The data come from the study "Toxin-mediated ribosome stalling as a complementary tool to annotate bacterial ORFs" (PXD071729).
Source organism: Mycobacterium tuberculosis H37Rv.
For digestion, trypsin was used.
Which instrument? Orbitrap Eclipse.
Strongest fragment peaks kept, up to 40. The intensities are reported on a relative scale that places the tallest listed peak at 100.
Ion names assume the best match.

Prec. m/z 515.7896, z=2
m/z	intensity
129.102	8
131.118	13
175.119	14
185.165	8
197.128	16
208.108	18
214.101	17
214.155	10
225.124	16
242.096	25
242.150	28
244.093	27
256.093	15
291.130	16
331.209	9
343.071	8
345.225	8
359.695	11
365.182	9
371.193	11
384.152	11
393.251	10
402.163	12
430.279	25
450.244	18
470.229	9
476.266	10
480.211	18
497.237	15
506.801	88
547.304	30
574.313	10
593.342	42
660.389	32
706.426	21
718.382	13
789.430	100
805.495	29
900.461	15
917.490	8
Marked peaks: 175.119 is y1, 345.225 is y3, 476.266 is y4, 547.304 is y5, 660.389 is y6, 789.430 is y7, 917.490 is y8, 242.150 is b2, 371.193 is b3, 900.461 is y8-NH3, 450.244 is y8-H2O++, 225.124 is b2-NH3, 214.155 is a2
Proposed sequence: LQEIAMGIR [secure, 99%]
Modifications: none | Elemental formula: C44H79N13O13S | Residues whose order the peaks leave open: G7-I8
Probable co-eluting peptide: QPVLYVVGR [z=2] - 331.209 is y3, 430.279 is y4, 593.342 is y5, 706.426 is y6, 805.495 is y7